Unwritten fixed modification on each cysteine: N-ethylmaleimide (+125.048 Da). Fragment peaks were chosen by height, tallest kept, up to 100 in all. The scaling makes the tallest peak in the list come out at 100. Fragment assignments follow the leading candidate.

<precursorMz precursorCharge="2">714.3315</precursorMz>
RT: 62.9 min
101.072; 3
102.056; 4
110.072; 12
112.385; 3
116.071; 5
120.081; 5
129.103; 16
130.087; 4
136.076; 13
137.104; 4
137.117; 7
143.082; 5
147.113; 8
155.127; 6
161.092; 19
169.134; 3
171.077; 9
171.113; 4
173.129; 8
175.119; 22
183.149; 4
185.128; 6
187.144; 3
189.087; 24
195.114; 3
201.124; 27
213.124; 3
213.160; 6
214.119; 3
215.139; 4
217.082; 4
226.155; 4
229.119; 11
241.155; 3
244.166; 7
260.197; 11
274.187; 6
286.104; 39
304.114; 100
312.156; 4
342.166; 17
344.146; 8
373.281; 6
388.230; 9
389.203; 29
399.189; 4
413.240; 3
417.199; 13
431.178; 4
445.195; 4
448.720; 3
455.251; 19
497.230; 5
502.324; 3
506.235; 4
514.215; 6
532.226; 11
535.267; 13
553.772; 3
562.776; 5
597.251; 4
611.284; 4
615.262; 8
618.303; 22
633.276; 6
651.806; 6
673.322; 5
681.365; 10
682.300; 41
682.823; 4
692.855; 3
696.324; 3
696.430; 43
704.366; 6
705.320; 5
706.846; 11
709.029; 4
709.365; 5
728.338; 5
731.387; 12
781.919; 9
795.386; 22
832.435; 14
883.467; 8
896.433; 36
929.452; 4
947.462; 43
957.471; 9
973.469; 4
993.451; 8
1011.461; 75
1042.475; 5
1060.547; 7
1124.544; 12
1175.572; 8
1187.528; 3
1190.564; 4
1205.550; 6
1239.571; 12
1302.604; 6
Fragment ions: 175.119 (y1); 274.187 (y2); 388.230 (y3); 535.267 (y4); 682.300 (y5); 795.386 (y6); 896.433 (y7); 448.720 (y7^2); 1011.461 (y8); 506.235 (y8^2); 1124.544 (y9); 562.776 (y9^2); 1239.571 (y10); 189.087 (b2); 304.114 (b3); 417.199 (b4); 532.226 (b5); 633.276 (b6); 618.303 (y5-64); 731.387 (y6-64); 832.435 (y7-64); 947.462 (y8-64); 993.451 (y8-18); 497.230 (y8-18^2); 1060.547 (y9-64); 553.772 (y9-18^2); 1175.572 (y10-64); 611.284 (y10-18^2); 171.077 (b2-18); 286.104 (b3-18); 399.189 (b4-18); 514.215 (b5-18); 615.262 (b6-18); 161.092 (a2); 389.203 (a4); 705.320 (precursor-18^2); 187.144 (internal TI-28); 201.124 (internal DI-28); 214.119 (internal NV); 215.139 (internal TI); 217.082 (internal DT); 229.119 (internal DI); 344.146 (internal DID); 431.178 (internal SDID); 445.195 (internal DIDT)
Candidate peptides: {"TSDIDTIM[+15.9949]M[+15.9949]NVR": 0.99}
PTMs: oxidation on M8 and oxidation on M9
Error: +3.7 ppm
Matched intensity: 66%
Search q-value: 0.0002
Neutral mass: 1426.648 Da
Stretches of unproven order: T1-S2

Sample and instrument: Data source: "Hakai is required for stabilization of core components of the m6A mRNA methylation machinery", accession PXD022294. The sample under study is from Drosophila melanogaster. The sample: strain: S2R+; material: cells; silac mix: Hakai knockdown (heavy) vs lacZ control knockdown (light), forward. Proteins were proteolysed with trypsin. The fragmentation method was HCD, and the measurements were made on Q Exactive Plus.